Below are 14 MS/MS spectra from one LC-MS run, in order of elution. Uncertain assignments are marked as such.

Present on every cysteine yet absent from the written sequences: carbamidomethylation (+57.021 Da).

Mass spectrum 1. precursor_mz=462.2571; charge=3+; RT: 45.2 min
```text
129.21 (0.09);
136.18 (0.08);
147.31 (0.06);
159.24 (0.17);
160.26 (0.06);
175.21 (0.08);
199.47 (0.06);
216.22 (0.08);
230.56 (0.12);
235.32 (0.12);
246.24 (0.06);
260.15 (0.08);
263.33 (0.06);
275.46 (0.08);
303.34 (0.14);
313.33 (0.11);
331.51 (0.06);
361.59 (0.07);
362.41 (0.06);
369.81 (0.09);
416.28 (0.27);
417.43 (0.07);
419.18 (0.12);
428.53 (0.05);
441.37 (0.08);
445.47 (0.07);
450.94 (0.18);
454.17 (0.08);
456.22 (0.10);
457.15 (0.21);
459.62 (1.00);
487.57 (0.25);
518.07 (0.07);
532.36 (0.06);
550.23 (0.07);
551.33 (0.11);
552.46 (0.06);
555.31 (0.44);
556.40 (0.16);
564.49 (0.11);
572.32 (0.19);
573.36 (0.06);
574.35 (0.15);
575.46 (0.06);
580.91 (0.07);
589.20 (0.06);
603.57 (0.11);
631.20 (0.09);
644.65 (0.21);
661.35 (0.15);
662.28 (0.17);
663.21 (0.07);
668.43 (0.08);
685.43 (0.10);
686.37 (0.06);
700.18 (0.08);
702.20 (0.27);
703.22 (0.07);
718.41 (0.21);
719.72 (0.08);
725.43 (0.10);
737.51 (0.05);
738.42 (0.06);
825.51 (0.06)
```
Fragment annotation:
175.21	y1+ +R
303.34	y2+ +K
574.35	y5+ +AAQ[Deamidated]
235.32	y6+++ +E
416.28	y7++ +Q
572.32	y10++ +QLA
575.46	y5+ iso1
Top candidate: QLQLAQEAAQ[Deamidated]KR
Certainty: very weak
Alternatives: QLQLAQ[Deamidated]EAAQKR (very weak); QLQ[Deamidated]LAQEAAQKR (very weak)
Measured neutral mass: 1383.749 Da

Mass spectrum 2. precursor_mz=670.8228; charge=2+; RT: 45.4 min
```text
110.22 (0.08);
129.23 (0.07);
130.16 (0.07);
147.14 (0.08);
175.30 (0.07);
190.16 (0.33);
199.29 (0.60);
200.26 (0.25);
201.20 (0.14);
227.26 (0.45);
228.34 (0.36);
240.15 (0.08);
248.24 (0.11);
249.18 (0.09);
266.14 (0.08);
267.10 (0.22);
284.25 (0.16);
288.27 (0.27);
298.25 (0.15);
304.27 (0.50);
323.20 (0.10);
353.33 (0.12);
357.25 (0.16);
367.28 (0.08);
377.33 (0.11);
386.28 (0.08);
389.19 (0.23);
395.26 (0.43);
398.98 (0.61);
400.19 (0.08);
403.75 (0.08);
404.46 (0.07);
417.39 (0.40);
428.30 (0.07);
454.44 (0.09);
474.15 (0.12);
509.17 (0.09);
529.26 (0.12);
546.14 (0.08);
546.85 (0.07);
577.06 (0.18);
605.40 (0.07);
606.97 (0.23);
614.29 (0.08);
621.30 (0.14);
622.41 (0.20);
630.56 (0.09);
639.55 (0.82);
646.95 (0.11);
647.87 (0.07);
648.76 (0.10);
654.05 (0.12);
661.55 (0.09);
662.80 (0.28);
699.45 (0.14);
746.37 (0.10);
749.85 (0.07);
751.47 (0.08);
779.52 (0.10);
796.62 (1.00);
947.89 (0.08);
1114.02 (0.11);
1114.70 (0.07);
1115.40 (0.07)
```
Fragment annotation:
147.14	y1+ +K
404.46	y3+ +QQ[Deamidated]
622.41	y5+ +SM
751.47	y6+ +E
1114.70	y9+ +AEY
614.29	y10++ +L
227.26	b2+ +IL
298.25	b3+ +A
129.23	y1-H2O+
130.16	y1-NH3+
386.28	y3-H2O+
199.29	a2+
Top candidate: ILAEYESMQQ[Deamidated]K
Certainty: moderate
Alternatives: ILAEYESMQ[Deamidated]QK (very weak)
From protein: Cyclic nucleotide-gated channel alpha-1 (Cnga1, P29974); Location: 636-646; Measured neutral mass: 1339.631 Da

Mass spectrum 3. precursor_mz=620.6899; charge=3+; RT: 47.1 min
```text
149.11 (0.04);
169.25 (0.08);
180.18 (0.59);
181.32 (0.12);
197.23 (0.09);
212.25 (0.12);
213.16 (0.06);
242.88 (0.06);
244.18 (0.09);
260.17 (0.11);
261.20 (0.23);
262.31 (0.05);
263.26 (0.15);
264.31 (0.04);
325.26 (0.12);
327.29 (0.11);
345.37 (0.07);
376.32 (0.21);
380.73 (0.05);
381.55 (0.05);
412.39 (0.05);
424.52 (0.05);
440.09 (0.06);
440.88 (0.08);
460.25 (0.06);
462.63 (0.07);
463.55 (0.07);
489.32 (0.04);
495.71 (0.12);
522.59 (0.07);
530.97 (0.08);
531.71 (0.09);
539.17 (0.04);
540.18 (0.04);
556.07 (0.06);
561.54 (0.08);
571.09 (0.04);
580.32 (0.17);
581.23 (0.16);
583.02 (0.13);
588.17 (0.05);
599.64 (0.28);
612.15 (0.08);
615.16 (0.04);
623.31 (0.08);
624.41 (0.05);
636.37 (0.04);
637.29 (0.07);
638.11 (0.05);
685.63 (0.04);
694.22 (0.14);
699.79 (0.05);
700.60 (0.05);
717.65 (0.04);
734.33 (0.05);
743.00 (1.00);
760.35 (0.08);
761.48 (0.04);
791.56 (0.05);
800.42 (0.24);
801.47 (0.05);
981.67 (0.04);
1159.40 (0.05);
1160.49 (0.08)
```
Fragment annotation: -
Top candidate: no confident match
Measured neutral mass: 1859.048 Da

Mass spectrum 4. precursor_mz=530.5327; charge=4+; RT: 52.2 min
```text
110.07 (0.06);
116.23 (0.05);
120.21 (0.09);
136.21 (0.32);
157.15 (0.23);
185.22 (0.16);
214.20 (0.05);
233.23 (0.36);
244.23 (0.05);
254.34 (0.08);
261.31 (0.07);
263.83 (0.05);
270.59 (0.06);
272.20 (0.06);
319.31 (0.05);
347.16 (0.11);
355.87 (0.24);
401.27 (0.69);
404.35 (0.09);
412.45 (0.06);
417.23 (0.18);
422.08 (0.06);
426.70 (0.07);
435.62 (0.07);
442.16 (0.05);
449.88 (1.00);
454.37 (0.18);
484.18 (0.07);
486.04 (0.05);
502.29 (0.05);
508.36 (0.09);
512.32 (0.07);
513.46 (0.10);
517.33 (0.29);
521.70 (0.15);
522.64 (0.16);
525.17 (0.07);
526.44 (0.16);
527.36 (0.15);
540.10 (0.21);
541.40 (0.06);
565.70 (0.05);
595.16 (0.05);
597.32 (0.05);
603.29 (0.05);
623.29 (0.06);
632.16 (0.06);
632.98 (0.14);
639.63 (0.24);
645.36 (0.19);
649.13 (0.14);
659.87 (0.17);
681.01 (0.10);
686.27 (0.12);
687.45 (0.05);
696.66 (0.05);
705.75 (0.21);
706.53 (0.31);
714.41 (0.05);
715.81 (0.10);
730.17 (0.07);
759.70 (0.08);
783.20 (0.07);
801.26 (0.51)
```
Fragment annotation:
484.18	y4+
705.75	y13++
185.22	b2+ +AI
659.87	b13-H2O++
157.15	a2+ or b3++
110.07	imm. H
120.21	imm. F
Top candidate: AIQINPAFADAHSNLASIHK as its M+1 isotope
Certainty: weak
Alternatives: AIQINPAFADAHSN[Deamidated]LASIHK (very weak)
Measured neutral mass: 2118.102 Da (M+1 peak)

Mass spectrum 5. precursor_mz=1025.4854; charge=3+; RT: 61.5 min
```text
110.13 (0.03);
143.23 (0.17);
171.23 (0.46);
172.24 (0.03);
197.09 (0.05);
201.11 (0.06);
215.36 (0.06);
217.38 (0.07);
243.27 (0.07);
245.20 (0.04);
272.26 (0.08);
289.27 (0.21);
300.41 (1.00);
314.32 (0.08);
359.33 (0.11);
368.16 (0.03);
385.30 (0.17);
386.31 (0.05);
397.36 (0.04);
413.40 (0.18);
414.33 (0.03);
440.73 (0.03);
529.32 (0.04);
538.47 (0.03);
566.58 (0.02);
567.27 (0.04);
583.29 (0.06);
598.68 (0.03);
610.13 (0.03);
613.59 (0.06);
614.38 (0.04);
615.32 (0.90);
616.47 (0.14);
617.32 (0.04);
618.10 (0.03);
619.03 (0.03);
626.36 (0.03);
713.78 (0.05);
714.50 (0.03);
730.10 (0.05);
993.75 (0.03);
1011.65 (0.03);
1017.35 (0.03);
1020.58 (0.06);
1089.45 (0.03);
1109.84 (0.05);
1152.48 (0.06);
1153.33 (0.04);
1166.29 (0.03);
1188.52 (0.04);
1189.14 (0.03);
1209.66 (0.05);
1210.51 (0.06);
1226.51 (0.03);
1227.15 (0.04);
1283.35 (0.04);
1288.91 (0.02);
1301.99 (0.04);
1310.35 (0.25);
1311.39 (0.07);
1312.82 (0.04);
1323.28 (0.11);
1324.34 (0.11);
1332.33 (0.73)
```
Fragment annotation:
289.27	y2+ +NR
615.32	y5+ +PND
1089.45	y9+
1226.51	y10+ +H
1283.35	y21++
171.23	b2+ +VA
300.41	b3+ +E
413.40	b4+ +I
993.75	b17++
143.23	a2+
385.30	a4+
110.13	imm. H
414.33	b4+ iso1
616.47	y5+ iso1
Top candidate: VAEIPFNSTNK[Carbamyl]YQLSIHETEDPNDNR
Certainty: very weak
Alternatives: none
Measured neutral mass: 3073.434 Da

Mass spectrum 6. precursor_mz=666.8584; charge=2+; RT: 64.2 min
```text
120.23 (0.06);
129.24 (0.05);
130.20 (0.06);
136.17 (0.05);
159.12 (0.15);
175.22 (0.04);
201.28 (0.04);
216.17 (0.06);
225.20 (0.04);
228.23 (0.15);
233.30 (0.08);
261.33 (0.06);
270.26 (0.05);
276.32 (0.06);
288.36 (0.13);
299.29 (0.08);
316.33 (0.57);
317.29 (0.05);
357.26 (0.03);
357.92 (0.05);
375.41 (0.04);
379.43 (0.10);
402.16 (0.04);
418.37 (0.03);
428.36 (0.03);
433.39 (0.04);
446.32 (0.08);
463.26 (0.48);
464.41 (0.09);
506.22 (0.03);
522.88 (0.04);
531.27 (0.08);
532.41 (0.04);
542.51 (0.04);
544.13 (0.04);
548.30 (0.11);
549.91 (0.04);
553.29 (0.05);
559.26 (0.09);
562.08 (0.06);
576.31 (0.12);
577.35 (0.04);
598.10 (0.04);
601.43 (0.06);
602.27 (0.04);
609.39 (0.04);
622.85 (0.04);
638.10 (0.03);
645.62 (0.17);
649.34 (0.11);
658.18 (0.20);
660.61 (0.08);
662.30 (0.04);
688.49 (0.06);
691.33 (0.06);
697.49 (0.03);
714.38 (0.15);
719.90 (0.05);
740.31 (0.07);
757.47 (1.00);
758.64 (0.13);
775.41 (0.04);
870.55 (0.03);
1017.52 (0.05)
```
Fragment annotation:
175.22	y1+ +R
288.36	y2+ +L
660.61	y5+ +SK[Carbamyl]N
757.47	y6+ +P
379.43	y6++
870.55	y7+ +I
316.33	b2+ +WE
463.26	b3+ +F
576.31	b4+ +I
270.26	y2-H2O+
548.30	a4+
658.18	parent-H2O++
120.23	imm. F
464.41	b3+ iso1
577.35	b4+ iso1
758.64	y6+ iso1
Top candidate: WEFIPSK[Carbamyl]NLR
Certainty: strong
Alternatives: none
Monoisotopic mass: 1331.6986 Da; Explained intensity: 53%; From protein: V-type proton ATPase catalytic subunit A (Atp6v1a, P50516); Location: 133-142; Measured neutral mass: 1331.702 Da

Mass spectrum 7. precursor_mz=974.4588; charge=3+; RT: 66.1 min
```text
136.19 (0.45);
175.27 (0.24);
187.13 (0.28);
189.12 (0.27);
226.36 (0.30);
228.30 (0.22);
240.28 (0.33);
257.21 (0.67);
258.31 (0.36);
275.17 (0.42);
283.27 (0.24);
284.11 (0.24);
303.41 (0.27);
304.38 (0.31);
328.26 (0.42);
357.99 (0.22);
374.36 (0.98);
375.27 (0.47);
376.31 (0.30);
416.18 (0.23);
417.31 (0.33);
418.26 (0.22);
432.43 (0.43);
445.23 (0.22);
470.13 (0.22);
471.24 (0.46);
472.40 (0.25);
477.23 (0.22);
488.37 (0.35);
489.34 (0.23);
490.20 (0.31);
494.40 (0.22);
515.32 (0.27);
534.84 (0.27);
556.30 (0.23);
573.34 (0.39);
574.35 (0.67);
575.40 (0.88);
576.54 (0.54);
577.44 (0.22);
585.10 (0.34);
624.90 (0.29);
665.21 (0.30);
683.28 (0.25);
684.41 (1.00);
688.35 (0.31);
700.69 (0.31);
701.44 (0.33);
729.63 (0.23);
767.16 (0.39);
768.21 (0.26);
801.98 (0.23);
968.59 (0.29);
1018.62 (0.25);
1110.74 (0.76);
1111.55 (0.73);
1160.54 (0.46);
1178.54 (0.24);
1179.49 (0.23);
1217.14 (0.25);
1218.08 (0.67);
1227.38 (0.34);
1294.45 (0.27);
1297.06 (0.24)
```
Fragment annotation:
275.17	y2+ +QK
374.36	y3+ +V
445.23	y4+ +A
573.34	y5+ +Q
534.84	y10++
665.21	y12++ +ME
729.63	y13++ +E
1110.74	y19++
1160.54	y20++ +V
1217.14	y21++ +N
1297.06	y22++ +C
257.21	b3+ +QGA
328.26	b4+ +A
488.37	b5+ +C
701.44	b7+ +NV
556.30	y5-NH3+
470.13	b5-H2O+
968.59	parent-H2O+++
136.19	imm. Y
Top candidate: QGAACNVWYLNSVEMESLTGHQAVQK as its M+1 isotope
Certainty: moderate
Alternatives: QGAACNVWYLN[Deamidated]SVEMESLTGHQAVQK (very weak); Q[Deamidated]GAACNVWYLNSVEMESLTGHQAVQK (very weak)
From protein: Tensin-3 (Tns3, Q5SSZ5); Location: 1302-1327; Measured neutral mass: 2920.355 Da (M+1 peak)

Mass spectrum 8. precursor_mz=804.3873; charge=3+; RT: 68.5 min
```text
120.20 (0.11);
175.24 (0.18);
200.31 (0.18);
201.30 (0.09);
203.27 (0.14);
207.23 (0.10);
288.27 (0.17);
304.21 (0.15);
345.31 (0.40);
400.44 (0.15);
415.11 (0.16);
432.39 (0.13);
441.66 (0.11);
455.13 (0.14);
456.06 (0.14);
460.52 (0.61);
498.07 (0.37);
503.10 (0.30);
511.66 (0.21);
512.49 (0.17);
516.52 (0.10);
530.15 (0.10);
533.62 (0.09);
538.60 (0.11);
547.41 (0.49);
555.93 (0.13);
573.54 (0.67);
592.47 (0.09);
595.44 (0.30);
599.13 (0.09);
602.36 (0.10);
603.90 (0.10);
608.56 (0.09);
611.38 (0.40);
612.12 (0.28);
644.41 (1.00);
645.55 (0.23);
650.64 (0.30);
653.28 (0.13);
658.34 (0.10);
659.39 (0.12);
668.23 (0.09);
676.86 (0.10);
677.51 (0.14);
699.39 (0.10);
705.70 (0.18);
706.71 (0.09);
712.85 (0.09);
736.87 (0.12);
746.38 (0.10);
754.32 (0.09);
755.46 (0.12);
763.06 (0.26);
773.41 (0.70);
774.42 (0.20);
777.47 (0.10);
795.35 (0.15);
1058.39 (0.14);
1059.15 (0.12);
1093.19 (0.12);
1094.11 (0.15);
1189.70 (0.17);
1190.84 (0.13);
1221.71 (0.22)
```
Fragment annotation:
175.24	y1+ +R
345.31	y3+ +VA
460.52	y4+ +D
573.54	y5+ +I
644.41	y6+ +A
773.41	y7+ +E
1189.70	y11+
595.44	y11++
659.39	y12++ +Q
653.28	b6+
547.41	b10++
1221.71	b11+ +Q
611.38	b11++
676.86	b12++ +M
705.70	b13++ +G
763.06	b14++ +D
755.46	y7-H2O+
602.36	b11-H2O++
645.55	y6+ iso1
774.42	y7+ iso1
1190.84	y11+ iso1
Top candidate: DGETIHQQLAQMGDLEAIDVAR as its M+1 isotope
Certainty: moderate
Alternatives: DGETIHQQLAQ[Deamidated]MGDLEAIDVAR (very weak)
Measured neutral mass: 2410.140 Da (M+1 peak)

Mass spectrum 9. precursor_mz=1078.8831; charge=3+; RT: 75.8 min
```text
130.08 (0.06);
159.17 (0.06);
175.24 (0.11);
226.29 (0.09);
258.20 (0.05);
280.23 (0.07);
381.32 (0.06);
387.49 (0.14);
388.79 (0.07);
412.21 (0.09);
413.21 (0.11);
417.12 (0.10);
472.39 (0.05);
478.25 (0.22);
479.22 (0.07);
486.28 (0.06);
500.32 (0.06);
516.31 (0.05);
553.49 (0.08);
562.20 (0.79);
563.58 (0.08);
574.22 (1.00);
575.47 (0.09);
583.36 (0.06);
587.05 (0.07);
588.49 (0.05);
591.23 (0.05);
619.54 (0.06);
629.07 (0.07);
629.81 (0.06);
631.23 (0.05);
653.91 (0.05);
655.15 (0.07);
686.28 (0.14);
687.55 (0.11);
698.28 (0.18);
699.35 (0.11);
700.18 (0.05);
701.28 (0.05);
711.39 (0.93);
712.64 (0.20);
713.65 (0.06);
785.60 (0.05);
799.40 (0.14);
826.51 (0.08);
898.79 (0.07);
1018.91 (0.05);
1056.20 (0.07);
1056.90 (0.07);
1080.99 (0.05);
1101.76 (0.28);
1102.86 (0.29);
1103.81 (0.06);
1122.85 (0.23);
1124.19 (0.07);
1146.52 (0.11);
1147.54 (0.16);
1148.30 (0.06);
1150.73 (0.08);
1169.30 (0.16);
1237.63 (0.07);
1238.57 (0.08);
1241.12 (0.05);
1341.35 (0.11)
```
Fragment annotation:
175.24	y1+ +R
486.28	y4+ +VLV
711.39	y6+ +PQ
826.51	y7+ +D
1122.85	y10+ +PQA
562.20	y10++
1237.63	y11+ +D
619.54	y11++
258.20	b2+ +KE
516.31	b4+ +EE
686.28	b6+ +AV
799.40	b7+ +L
898.79	b8+ +V
478.25	b9++ +G
1056.90	b20++
1102.86	y20-H2O++
387.49	y3+ or b3+
159.17	imm. W
Top candidate: KEEEAVLVGGEWSPSLDGLDPQADPQVLVR as its M+1 isotope
Certainty: strong
Alternatives: none
Monoisotopic mass: 3232.6252 Da; Explained intensity: 42%; From protein: Cell cycle and apoptosis regulator protein 2 (Ccar2, Q8VDP4); Location: 353-382; Measured neutral mass: 3233.627 Da (M+1 peak)

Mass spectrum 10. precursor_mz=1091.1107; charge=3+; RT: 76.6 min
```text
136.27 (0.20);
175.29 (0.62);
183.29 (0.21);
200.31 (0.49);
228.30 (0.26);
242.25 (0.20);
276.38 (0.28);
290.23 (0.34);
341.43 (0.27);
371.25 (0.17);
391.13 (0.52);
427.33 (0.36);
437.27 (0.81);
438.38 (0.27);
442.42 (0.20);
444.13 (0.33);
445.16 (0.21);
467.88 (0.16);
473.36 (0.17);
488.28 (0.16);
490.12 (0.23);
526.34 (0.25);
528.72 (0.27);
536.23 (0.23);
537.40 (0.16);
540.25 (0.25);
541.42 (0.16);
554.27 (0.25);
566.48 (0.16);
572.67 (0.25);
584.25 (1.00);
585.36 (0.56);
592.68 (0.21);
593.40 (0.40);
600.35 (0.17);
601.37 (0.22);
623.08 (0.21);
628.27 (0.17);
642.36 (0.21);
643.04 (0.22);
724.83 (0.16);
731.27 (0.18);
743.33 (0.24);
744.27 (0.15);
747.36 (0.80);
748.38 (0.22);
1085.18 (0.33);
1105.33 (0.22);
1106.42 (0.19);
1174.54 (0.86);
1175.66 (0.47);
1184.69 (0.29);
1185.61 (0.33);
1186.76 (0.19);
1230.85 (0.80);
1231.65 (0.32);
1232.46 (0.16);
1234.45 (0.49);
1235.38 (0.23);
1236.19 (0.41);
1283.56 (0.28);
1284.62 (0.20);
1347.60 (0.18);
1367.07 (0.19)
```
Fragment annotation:
175.29	y1+ +R
290.23	y2+ +D
437.27	y3+ +F
584.25	y4+ +F
747.36	y5+ +Y
1105.33	y8+ +DNE
1234.45	y9+ +E
1347.60	y10+ +L
628.27	b5+
743.33	b6+ +D
528.72	b9++ +SLL
1184.69	b10+ +Q
1283.56	b11+ +V
642.36	b11++
600.35	a5+
1085.18	parent-H2O+++
136.27	imm. Y
438.38	y3+ iso1
744.27	b6+ iso1
748.38	y5+ iso1
1106.42	y8+ iso1
1235.38	y9+ iso1
1284.62	b11+ iso1
Top candidate: DCNTHDSLLQVCDDYSLEDNEYFFDR as its M+1 isotope
Certainty: moderate
Alternatives: DCNTHDSLLQ[Deamidated]VCDDYSLEDNEYFFDR (very weak)
Measured neutral mass: 3270.310 Da (M+1 peak)

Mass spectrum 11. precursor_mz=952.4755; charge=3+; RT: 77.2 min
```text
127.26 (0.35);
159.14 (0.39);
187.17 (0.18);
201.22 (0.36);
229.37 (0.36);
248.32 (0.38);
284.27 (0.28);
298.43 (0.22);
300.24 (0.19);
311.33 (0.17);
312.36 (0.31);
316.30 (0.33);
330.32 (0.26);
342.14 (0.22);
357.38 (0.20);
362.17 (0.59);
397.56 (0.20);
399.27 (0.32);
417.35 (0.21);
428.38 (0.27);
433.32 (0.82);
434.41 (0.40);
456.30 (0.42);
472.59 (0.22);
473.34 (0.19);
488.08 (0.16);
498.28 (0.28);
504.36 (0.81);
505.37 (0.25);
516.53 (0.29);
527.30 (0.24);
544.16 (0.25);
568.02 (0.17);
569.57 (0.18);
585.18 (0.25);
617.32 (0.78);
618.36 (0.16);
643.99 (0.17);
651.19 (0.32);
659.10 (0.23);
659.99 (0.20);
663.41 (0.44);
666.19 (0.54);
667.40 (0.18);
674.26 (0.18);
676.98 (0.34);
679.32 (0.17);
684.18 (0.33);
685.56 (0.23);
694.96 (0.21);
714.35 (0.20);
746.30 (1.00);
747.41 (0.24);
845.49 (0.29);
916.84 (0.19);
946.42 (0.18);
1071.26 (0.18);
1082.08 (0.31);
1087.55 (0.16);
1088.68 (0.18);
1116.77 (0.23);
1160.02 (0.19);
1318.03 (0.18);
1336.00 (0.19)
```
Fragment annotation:
248.32	y2+ +TK
362.17	y3+ +N
433.32	y4+ +A
504.36	y5+ +A
617.32	y6+ +L
746.30	y7+ +E
845.49	y8+ +V
1087.55	y10+ +K[Carbamyl]A
694.96	y13++ +ATE
187.17	b2+ +SV
284.27	b3+ +P
159.14	a2+
505.37	y5+ iso1
618.36	y6+ iso1
747.41	y7+ iso1
Top candidate: SVPMSTVFYPSDGVATEK[Carbamyl]AVELAANTK
Certainty: strong
Alternatives: none
Monoisotopic mass: 2854.4059 Da; Explained intensity: 35%; From protein: Transketolase (Tkt, P40142); Location: 439-465; Measured neutral mass: 2854.405 Da

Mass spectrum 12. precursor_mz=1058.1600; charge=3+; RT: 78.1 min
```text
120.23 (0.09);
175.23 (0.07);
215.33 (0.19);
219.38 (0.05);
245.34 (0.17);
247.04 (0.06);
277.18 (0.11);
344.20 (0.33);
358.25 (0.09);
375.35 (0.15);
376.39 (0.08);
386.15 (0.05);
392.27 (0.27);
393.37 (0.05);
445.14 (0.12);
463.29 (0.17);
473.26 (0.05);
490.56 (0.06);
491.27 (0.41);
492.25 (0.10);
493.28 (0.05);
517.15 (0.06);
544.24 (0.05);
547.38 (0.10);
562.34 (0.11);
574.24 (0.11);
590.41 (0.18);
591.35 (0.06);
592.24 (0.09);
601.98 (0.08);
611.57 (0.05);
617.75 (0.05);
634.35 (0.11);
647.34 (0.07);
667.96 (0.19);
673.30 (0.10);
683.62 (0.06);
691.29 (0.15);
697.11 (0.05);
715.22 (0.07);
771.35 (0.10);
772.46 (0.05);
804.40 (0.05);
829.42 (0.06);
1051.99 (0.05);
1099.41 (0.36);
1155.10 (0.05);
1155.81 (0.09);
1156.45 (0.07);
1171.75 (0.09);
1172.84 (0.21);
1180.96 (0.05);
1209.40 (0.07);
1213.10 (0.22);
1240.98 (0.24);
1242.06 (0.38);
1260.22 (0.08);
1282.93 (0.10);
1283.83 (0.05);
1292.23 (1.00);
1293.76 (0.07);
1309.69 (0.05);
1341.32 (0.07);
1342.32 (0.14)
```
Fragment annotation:
175.23	y1+ +R
375.35	y3+ +SI
547.38	y5+ +GD
634.35	y6+ +S
771.35	y7+ +H
386.15	y7++
1293.76	y11+
647.34	y11++
804.40	y14++ +N[Deamidated]QA
1099.41	y19++
1156.45	y20++ +L
1213.10	y21++ +N
1242.06	y22++ +G
1292.23	y23++ +T
215.33	b2+ +VD
344.20	b3+ +E
491.27	b4+ +F
590.41	b5+ +V
691.29	b6+ +T
1342.32	b24++
358.25	y3-NH3+
673.30	b6-H2O+
463.29	a4+
562.34	a5+
120.23	imm. F
492.25	b4+ iso1
591.35	b5+ iso1
772.46	y7+ iso1
Top candidate: VDEFVTGNLSFDQIN[Deamidated]QAFDLM[Oxidation]HSGDSIR
Certainty: weak
Alternatives: VDEFVTGNLSFDQINQ[Deamidated]AFDLM[Oxidation]HSGDSIR (very weak); VDEFVTGNLSFDQ[Deamidated]INQAFDLM[Oxidation]HSGDSIR (very weak)
From protein: Alcohol dehydrogenase class-3 (Adh5, P28474); Location: 342-369; Measured neutral mass: 3171.458 Da

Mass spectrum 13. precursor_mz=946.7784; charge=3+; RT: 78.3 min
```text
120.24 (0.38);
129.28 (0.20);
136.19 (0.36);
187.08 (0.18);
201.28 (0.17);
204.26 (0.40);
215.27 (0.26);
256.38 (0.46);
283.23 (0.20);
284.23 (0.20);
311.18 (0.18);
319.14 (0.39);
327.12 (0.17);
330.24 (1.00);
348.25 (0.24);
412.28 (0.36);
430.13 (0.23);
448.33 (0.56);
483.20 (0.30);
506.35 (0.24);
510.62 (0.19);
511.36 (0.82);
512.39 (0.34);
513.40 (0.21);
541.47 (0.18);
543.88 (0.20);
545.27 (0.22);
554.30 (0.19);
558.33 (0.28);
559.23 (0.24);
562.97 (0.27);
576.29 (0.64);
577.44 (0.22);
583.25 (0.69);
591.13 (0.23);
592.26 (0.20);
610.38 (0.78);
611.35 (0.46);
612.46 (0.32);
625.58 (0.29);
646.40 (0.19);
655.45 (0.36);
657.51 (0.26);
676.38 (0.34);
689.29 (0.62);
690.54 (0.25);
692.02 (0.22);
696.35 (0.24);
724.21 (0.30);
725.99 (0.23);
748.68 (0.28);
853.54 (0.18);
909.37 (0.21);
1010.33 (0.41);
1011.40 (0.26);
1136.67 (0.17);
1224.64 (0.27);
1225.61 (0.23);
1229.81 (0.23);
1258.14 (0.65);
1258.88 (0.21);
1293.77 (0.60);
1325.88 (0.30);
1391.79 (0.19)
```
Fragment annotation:
204.26	y2+ +GK
319.14	y3+ +D
448.33	y4+ +E
576.29	y5+ +Q
689.29	y6+ +L
909.37	y8+ +GY
1010.33	y9+ +T
1224.64	y11+ +TI
1325.88	y12+ +T
201.28	b2+ +VT
348.25	b3+ +F
511.36	b4+ +Y
610.38	b5+ +V
724.21	b6+ +N
853.54	b7+ +E
657.51	b11++
129.28	y1-H2O+
187.08	y2-NH3+
558.33	y5-H2O+
330.24	b3-H2O+
1136.67	b10-NH3+
692.02	b12-H2O++
696.35	a6+
120.24	imm. F
136.19	imm. Y
512.39	b4+ iso1
577.44	y5+ iso1
1011.40	y9+ iso1
1225.61	y11+ iso1
Top candidate: VTFYVNEN[Deamidated]GQCSLTTITGYLQEDGK
Certainty: moderate
Alternatives: VTFYVNENGQCSLTTITGYLQEDGK as its M+1 isotope (very weak); VTFYVNENGQ[Deamidated]CSLTTITGYLQEDGK (very weak)
From protein: Odorant-binding protein 1a (Obp1a, Q9D3H2); Location: 59-83; Measured neutral mass: 2837.313 Da

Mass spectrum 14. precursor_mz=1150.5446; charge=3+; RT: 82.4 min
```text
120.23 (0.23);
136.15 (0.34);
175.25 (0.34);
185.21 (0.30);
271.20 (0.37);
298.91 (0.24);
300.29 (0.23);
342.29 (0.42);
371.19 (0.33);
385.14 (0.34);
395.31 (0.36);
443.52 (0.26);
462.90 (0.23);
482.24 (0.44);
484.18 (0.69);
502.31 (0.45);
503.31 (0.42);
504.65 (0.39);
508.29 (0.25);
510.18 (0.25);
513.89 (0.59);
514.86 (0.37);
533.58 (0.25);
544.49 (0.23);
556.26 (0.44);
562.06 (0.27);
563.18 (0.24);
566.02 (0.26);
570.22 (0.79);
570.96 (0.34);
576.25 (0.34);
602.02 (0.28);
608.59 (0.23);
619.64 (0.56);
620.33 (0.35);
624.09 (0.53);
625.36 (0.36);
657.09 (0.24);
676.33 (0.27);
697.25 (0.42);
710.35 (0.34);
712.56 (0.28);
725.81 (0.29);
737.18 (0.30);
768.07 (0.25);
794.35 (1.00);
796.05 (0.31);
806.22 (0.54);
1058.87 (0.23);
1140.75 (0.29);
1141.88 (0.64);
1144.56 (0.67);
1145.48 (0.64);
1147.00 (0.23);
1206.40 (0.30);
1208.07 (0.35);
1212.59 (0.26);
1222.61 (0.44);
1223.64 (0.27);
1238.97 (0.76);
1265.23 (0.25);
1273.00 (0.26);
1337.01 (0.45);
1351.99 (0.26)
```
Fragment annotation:
395.31	y3+ +TFK
510.18	y4+ +D
624.09	y5+ +N
737.18	y6+ +L
794.35	y7+ +G
1222.61	y11+
1212.59	y21++
271.20	b2+ +NR
136.15	b2++
342.29	b3+ +A
697.25	b6+ +PEE
513.89	b9++ +VTE
570.22	b10++ +L
1351.99	b12+ +VL
676.33	b12++
1144.56	parent-H2O+++
120.23	imm. F
1223.64	y11+ iso1
Top candidate: NRAPEEVTELVLDNCLCVN[Deamidated]GEIEGLNDTFK
Certainty: weak
Alternatives: NRAPEEVTELVLDN[Deamidated]CLCVNGEIEGLNDTFK (very weak)
Measured neutral mass: 3448.612 Da

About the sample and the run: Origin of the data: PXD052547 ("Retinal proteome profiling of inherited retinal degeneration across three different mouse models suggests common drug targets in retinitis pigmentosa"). Species: Mus musculus. The sample: material: retina; genotype: RhoP23H/WT heterozygous; health: retinitis pigmentosa model (autosomal dominant). Digestion protease: trypsin. Instrument = Orbitrap Fusion Lumos; fragmentation = HCD. Fragment tolerance: 0.5 m/z.